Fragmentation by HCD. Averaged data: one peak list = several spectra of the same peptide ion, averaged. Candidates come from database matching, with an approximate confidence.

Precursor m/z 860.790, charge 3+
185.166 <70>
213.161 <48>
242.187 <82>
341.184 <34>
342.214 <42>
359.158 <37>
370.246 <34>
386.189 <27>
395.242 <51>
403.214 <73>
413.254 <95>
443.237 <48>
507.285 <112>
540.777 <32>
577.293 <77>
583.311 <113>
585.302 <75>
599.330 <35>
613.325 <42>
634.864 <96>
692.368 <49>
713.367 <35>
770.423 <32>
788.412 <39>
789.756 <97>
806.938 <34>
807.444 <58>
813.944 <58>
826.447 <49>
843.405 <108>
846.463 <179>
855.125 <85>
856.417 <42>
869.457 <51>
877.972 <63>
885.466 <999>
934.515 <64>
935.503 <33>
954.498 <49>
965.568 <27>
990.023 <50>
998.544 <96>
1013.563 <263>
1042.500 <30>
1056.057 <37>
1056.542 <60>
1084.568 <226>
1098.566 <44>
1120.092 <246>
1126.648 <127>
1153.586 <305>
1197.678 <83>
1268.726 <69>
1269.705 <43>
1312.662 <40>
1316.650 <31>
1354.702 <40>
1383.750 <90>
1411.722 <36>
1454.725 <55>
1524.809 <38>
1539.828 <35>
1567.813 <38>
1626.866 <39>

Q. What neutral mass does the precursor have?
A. 2579.348 Da, i.e. (m/z − 1.00728) × 3.

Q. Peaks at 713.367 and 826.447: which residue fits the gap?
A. Measured gap 113.080 versus residue mass 113.084: a match to leucine or isoleucine (L/I).

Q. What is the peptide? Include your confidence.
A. [Carbamyl]-GLKAGDQIQSGVDAAIKPGNTLPMR
Confidence: very high

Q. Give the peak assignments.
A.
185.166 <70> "unknown"
213.161 <48> "unknown"
242.187 <82> "int(LK)"
341.184 <34> "unknown"
342.214 <42> "b3"
359.158 <37> "int(SGVD)"
370.246 <34> "int(LKAG)"
386.189 <27> "y3-NH3"
395.242 <51> "b4-H2O"
403.214 <73> "y3"
413.254 <95> "b4"
443.237 <48> "y8++"
507.285 <112> "y9++"
540.777 <32> "b11-H2O++"
577.293 <77> "unknown"
583.311 <113> "unknown"
585.302 <75> "b6"
599.330 <35> "unknown"
613.325 <42> "unknown"
634.864 <96> "y12++"
692.368 <49> "unknown"
713.367 <35> "b7"
770.423 <32> "y15++"
788.412 <39> "y7"
789.756 <97> "y23+++"
806.938 <34> "unknown"
807.444 <58> "unknown"
813.944 <58> "y16++"
826.447 <49> "b8"
843.405 <108> "unknown"
846.463 <179> "unknown"
855.125 <85> "parent-NH3+++"
856.417 <42> "unknown"
869.457 <51> "y17-NH3++"
877.972 <63> "y17++"
885.466 <999> "y8"
934.515 <64> "y18++"
935.503 <33> "unknown"
954.498 <49> "b9"
965.568 <27> "unknown"
990.023 <50> "y19-NH3++"
998.544 <96> "y19++"
1013.563 <263> "y9"
1042.500 <30> "unknown"
1056.057 <37> "y20++"
1056.542 <60> "y20++ isotope"
1084.568 <226> "y21++"
1098.566 <44> "b11"
1120.092 <246> "y22++"
1126.648 <127> "y10"
1153.586 <305> "unknown"
1197.678 <83> "y11"
1268.726 <69> "y12"
1269.705 <43> "unknown"
1312.662 <40> "b13"
1316.650 <31> "unknown"
1354.702 <40> "unknown"
1383.750 <90> "y13"
1411.722 <36> "unknown"
1454.725 <55> "b15"
1524.809 <38> "unknown"
1539.828 <35> "y15"
1567.813 <38> "b16"
1626.866 <39> "y16"